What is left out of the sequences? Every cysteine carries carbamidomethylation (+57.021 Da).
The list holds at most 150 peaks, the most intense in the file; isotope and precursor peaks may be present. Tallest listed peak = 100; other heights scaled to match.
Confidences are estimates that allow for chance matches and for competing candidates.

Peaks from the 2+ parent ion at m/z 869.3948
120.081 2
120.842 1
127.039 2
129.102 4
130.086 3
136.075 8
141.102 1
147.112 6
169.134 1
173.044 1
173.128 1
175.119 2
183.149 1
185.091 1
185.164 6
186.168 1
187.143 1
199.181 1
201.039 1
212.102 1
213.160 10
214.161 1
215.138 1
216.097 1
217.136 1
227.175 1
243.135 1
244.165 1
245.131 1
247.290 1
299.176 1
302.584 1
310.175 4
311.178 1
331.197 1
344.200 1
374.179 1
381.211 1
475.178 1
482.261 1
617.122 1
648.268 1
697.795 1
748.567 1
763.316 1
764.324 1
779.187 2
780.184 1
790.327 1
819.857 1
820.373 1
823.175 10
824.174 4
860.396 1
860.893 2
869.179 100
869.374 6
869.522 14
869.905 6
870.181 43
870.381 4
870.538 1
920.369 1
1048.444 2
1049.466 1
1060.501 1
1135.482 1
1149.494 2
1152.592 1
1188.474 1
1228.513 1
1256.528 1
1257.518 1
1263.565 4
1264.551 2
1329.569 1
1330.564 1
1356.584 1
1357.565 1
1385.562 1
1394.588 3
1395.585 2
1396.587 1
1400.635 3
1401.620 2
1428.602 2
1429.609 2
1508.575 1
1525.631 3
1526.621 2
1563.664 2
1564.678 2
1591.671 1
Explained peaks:
y1	147.112
y2	310.175
y3	381.211
y4	482.261
y10	1048.444
y11	1149.494
y13	1394.588
y13^2+	697.795
y14	1525.631
y14^2+	763.316
y15^2+	819.857
b2	213.160
b3	344.200
b12	1256.528
b13	1357.565
b14	1428.602
b15	1591.671
y1-H2O	129.102
y1-NH3	130.086
y14-NH3	1508.575
a2	185.164
a13	1329.569
parent-H2O^2+	860.396
int. NT	216.097
int. LM-CO	217.136
int. LM	245.131
imm(Y)	136.075
a2 M+1	186.168
b2 M+1	214.161
y2 M+1	311.178
parent-H2O^2+ M+1	860.893
a13 M+1	1330.564
y13 M+1	1395.585
y13 M+2	1396.587
b14 M+1	1429.609
Rank 1: VLMMNTGAEASETAYK with a sodium ion in place of a proton (+21.982 Da); the site is not settled
Match confidence: 90%
Source protein: Ornithine aminotransferase (OAT, Q6LFH8)
Precursor neutral mass: 1736.775 Da

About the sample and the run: Origin (species): Plasmodium falciparum 3D7. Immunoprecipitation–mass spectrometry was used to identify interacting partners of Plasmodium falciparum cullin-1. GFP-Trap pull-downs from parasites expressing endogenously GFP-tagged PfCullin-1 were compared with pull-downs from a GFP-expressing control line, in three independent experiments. Protein cleavage by trypsin. Peptides were fragmented with HCD and the spectra were recorded on Q Exactive HF.